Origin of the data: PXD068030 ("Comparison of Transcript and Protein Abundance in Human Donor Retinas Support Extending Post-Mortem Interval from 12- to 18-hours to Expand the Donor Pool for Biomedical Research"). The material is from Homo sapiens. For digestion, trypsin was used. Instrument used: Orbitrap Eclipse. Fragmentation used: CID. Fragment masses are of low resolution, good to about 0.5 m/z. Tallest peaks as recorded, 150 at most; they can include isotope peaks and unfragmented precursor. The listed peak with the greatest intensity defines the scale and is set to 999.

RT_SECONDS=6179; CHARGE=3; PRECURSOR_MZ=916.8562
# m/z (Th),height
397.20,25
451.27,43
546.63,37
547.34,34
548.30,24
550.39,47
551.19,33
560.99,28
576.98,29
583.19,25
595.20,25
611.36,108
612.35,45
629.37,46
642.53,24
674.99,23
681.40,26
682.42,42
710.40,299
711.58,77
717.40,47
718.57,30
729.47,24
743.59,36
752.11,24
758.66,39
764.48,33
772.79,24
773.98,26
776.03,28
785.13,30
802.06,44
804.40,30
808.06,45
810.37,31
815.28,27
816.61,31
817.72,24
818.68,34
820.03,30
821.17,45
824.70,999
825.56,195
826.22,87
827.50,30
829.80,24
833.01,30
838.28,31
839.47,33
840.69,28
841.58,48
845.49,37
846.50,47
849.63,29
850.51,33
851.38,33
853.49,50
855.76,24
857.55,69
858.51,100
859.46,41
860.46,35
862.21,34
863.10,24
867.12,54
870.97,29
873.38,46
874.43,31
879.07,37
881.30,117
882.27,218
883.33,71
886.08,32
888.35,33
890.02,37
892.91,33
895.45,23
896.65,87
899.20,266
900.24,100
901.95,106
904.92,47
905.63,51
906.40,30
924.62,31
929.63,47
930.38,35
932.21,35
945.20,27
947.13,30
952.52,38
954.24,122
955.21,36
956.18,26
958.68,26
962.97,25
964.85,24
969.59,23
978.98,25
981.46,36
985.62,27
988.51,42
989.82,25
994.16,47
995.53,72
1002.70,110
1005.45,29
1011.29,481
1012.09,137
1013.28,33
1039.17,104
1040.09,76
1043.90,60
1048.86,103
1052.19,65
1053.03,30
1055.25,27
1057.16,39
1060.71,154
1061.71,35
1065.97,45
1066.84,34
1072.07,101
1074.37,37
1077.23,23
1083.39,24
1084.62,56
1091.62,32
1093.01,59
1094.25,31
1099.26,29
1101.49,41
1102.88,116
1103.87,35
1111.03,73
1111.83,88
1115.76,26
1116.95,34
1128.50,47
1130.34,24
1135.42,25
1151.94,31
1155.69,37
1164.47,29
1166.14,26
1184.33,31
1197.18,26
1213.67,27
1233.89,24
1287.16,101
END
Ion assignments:
- 451.27: y1
- 611.36: b6-H2O
- 612.35: b6-H2O isotope
- 629.37: b6
- 710.40: b7-H2O
- 711.58: b7-H2O isotope
- 824.70: y13++
- 882.27: y14++ or b18++
- 954.24: y16++
- 1011.29: y17++
- 1060.71: y18++
- 1101.49: b11
Shortlist:
  (+42.01)-ATLSLTVNSGDPPLGALLAVEHVK(+304.21), probability 90%
Mods: acetylation on the N-terminus and a TMTpro tag on K24
Formula: C117[13C]7H207N29[15N]2O38
Precursor mass error: +2.7 ppm
Bonds covered: 5 of 23
From protein: Bifunctional glutamate/proline--tRNA ligase (EPRS1, P07814)
Residues: 2-25
Precursor neutral mass: 2747.547 Da